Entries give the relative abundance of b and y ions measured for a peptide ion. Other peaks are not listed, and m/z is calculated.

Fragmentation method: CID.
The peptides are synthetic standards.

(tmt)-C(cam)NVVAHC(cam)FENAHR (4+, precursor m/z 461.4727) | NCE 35
156.593	3	y(2)^2+
175.119	9	y(1)
192.111	5	y(3)^2+
209.438	5	y(5)^3+
249.133	8	y(4)^2+
311.805	1	y(7)^3+
312.178	14	y(2)
313.654	5	y(5)^2+
381.170	7	y(9)^3+
383.215	19	y(3)
387.188	4	y(6)^2+
390.201	8	b(1)
414.193	12	y(10)^3+
447.216	100	y(11)^3+
455.742	2	b(6)^2+
467.203	5	y(7)^2+
485.230	7	y(12)^3+
497.258	28	y(4)
504.244	44	b(2)
535.733	35	y(8)^2+
556.924	7	b(12)^3+
571.251	88	y(9)^2+
603.312	36	b(3)
609.292	15	b(8)^2+
620.786	91	y(10)^2+
626.300	13	y(5)
670.320	4	y(11)^2+
673.813	24	b(9)^2+
702.381	5	b(4)
727.341	1	y(12)^2+
730.834	15	b(10)^2+
766.353	5	b(11)^2+
773.418	7	b(5)
933.400	6	y(7)

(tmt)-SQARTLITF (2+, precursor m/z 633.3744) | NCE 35
267.134	21	y(2)
317.202	9	b(1)
336.703	16	b(4)^2+
380.218	1	y(3)
387.227	15	b(5)^2+
411.248	1	y(7)^2+
443.769	53	b(6)^2+
445.261	13	b(2)
500.311	81	b(7)^2+
516.298	13	b(3)
550.835	100	b(8)^2+
672.399	5	b(4)
750.451	5	y(6)
773.447	2	b(5)
821.488	12	y(7)
886.531	15	b(6)
949.547	14	y(8)
999.615	31	b(7)
1100.662	4	b(8)

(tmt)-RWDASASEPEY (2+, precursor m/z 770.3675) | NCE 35
311.124	1	y(2)
386.271	1	b(1)
408.177	12	y(3)
458.746	1	b(6)^2+
502.262	3	b(7)^2+
537.219	1	y(4)
566.783	21	b(8)^2+
572.351	9	b(2)
615.309	20	b(9)^2+
624.251	4	y(5)
679.831	100	b(10)^2+
687.378	12	b(3)
695.288	3	y(6)
758.415	1	b(4)
853.357	2	y(8)
916.484	3	b(6)
968.384	1	y(9)
1003.516	3	b(7)
1132.558	22	b(8)
1229.611	2	b(9)

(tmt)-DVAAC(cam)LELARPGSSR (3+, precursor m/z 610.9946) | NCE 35
175.119	5	y(1)
252.132	5	y(5)^2+
262.151	1	y(2)
330.183	8	y(6)^2+
345.197	28	b(1)
349.183	1	y(3)
365.701	6	y(7)^2+
406.204	9	y(4)
422.243	96	y(8)^2+
444.266	18	b(2)
486.765	14	y(9)^2+
503.257	100	y(5)
515.303	31	b(3)
543.307	10	y(10)^2+
586.340	57	b(4)
623.322	11	y(11)^2+
659.358	16	y(6)
664.863	83	b(10)^2+
694.359	46	y(13)^2+
713.390	49	b(11)^2+
730.395	5	y(7)
741.900	6	b(12)^2+
743.893	75	y(14)^2+
746.370	62	b(5)
785.416	20	b(13)^2+
828.932	69	b(14)^2+
843.480	8	y(8)
859.455	23	b(6)
972.522	5	y(9)
988.497	69	b(7)
1101.581	6	b(8)
1172.618	4	b(9)
1245.637	4	y(11)

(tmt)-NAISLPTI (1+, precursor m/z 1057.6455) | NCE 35
344.213	5	b(1)
415.250	13	b(2)
528.334	27	b(3)
615.366	47	b(4)
728.450	100	b(5)
825.503	3	b(6)
926.551	12	b(7)

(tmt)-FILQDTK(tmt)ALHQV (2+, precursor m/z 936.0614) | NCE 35
377.239	24	b(1)
383.204	10	y(3)
462.795	7	y(6)^2+
490.323	29	b(2)
496.288	2	y(4)
567.325	5	y(5)
603.407	22	b(3)
634.862	1	y(9)^2+
652.903	22	b(7)^2+
688.421	40	b(8)^2+
731.465	31	b(4)
744.963	91	b(9)^2+
747.946	4	y(11)^2+
813.493	100	b(10)^2+
846.492	99	b(5)
877.522	83	b(11)^2+
924.583	4	y(6)
947.540	4	b(6)
1025.630	73	y(7)
1140.657	18	y(8)
1268.716	13	y(9)
1304.798	13	b(7)
1375.835	19	b(8)
1381.800	18	y(10)
1488.919	34	b(9)
1494.884	10	y(11)
1625.978	2	b(10)

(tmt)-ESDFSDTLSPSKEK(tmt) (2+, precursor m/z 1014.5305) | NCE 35
359.213	2	b(1)
376.276	31	y(1)
446.245	3	b(2)
505.318	25	y(2)
559.835	4	y(8)^2+
561.272	7	b(3)
617.348	3	y(9)^2+
633.413	5	y(3)
708.340	2	b(4)
720.445	2	y(4)
734.398	5	y(11)^2+
762.375	19	b(12)^2+
795.372	2	b(5)
817.498	4	y(5)
826.896	27	b(13)^2+
835.428	3	y(13)^2+
904.530	23	y(6)
910.399	6	b(6)
1118.662	6	y(8)
1124.531	11	b(8)
1211.563	2	b(9)
1233.689	1	y(9)
1308.616	2	b(10)
1320.721	3	y(10)
1395.648	62	b(11)
1467.789	4	y(11)
1523.743	100	b(12)
1652.785	14	b(13)
1669.848	3	y(13)

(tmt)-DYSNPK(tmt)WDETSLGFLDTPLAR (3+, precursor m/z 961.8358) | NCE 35
345.197	5	b(1)
456.293	9	y(4)
508.260	1	b(2)
557.341	38	y(5)
582.327	8	b(6)^2+
595.292	1	b(3)
672.367	2	y(6)
675.366	5	b(7)^2+
709.335	10	b(4)
710.378	2	y(13)^2+
732.880	53	b(8)^2+
767.891	1	y(14)^2+
785.452	5	y(7)
797.401	11	b(9)^2+
806.388	2	b(5)
847.925	8	b(10)^2+
860.931	1	y(15)^2+
891.441	10	b(11)^2+
932.520	8	y(8)
947.983	12	b(12)^2+
976.494	9	b(13)^2+
989.541	10	y(9)
1050.028	13	b(14)^2+
1088.086	11	y(17)^2+
1102.625	2	y(10)
1106.570	6	b(15)^2+
1145.107	2	y(18)^2+
1164.083	100	b(16)^2+
1188.624	4	y(19)^2+
1189.658	7	y(11)
1214.607	7	b(17)^2+
1263.134	2	b(18)^2+
1270.155	4	y(20)^2+
1290.705	6	y(12)
1319.676	2	b(19)^2+
1355.194	13	b(20)^2+
1419.748	14	y(13)
1464.752	2	b(8)
1534.775	3	y(14)
1593.795	1	b(9)
1694.843	2	b(10)
1720.854	3	y(15)

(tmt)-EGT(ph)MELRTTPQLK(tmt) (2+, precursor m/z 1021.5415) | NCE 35
359.213	8	b(1)
376.276	27	y(1)
416.234	3	b(2)
489.360	13	y(2)
593.379	11	y(8)^2+
597.248	3	b(3)
617.418	4	y(3)
657.901	4	y(9)^2+
664.810	1	b(9)^2+
713.336	7	b(10)^2+
714.471	100	y(4)
723.421	14	y(10)^2+
728.289	7	b(4)
777.365	19	b(11)^2+
813.928	6	y(11)^2+
815.519	24	y(5)
833.907	11	b(12)^2+
842.439	12	y(12)^2+
857.331	25	b(5)
916.567	28	y(6)
970.415	13	b(6)
1072.668	18	y(7)
1126.516	9	b(7)
1185.752	51	y(8)
1227.564	2	b(8)
1314.794	21	y(9)
1328.612	8	b(9)
1445.835	68	y(10)
1553.723	4	b(11)
1666.807	12	b(12)
1683.870	6	y(12)

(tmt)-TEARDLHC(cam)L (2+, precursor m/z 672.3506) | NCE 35
292.133	16	y(2)
331.218	8	b(1)
344.203	3	b(4)^2+
401.716	16	b(5)^2+
429.191	18	y(3)
442.724	5	y(7)^2+
458.258	7	b(6)^2+
460.260	37	b(2)
507.245	6	y(8)^2+
526.788	100	b(7)^2+
531.298	5	b(3)
542.276	37	y(4)
606.803	61	b(8)^2+
657.302	15	y(5)
687.399	7	b(4)
802.426	81	b(5)
813.404	4	y(6)
884.441	49	y(7)
915.510	14	b(6)
1013.483	13	y(8)
1052.569	20	b(7)

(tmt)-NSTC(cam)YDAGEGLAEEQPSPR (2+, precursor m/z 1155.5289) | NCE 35
344.213	2	b(1)
431.245	5	b(2)
456.257	6	y(4)
532.293	4	b(3)
584.315	14	y(5)
635.307	1	y(12)^2+
692.323	9	b(4)
713.358	15	y(6)
728.339	1	y(14)^2+
842.400	5	y(7)
855.387	9	b(5)
913.437	12	y(8)
940.410	2	y(17)^2+
970.414	100	b(6)
983.926	5	y(18)^2+
1026.521	6	y(9)
1041.451	15	b(7)
1083.543	40	y(10)
1098.472	10	b(8)
1212.585	7	y(11)
1227.515	22	b(9)
1269.607	17	y(12)
1284.536	6	b(10)
1340.644	95	y(13)
1397.620	9	b(11)
1455.671	12	y(14)
1468.658	7	b(12)
1597.700	9	b(13)
1618.734	5	y(15)
1726.743	14	b(14)
1778.765	4	y(16)
1854.801	7	b(15)
1879.813	2	y(17)
1966.845	3	y(18)

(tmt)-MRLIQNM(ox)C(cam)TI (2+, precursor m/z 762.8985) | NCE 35
233.150	2	y(2)
361.211	3	b(1)
393.180	15	y(3)
436.273	6	b(5)^2+
493.294	10	b(6)^2+
517.312	10	b(2)
540.216	3	y(4)
566.812	12	b(7)^2+
582.797	3	y(9)^2+
630.396	13	b(3)
646.827	50	b(8)^2+
654.259	8	y(5)
697.351	100	b(9)^2+
743.480	35	b(4)
782.317	4	y(6)
871.539	31	b(5)
895.401	2	y(7)
985.581	16	b(6)
1008.485	2	y(8)
1132.617	12	b(7)
1164.586	4	y(9)
1292.647	2	b(8)

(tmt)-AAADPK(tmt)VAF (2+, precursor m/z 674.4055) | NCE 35
301.207	5	b(1)
372.244	5	b(2)
443.282	5	b(3)
506.813	9	b(6)^2+
556.347	18	b(7)^2+
558.308	100	b(4)
591.866	16	b(8)^2+
790.502	98	y(5)
905.529	3	y(6)
976.567	3	y(7)
1047.604	4	y(8)

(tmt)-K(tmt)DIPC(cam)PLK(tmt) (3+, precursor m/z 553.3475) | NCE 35
294.218	4	b(1)^2+
376.276	17	y(1)
408.273	100	b(3)^2+
422.252	7	y(5)^2+
489.360	9	y(2)
536.815	41	b(5)^2+
585.341	4	b(6)^2+
586.413	74	y(3)
587.428	24	b(1)
641.883	4	b(7)^2+
702.455	17	b(2)
746.443	9	y(4)
815.539	24	b(3)
843.496	59	y(5)
956.580	22	y(6)
1072.623	2	b(5)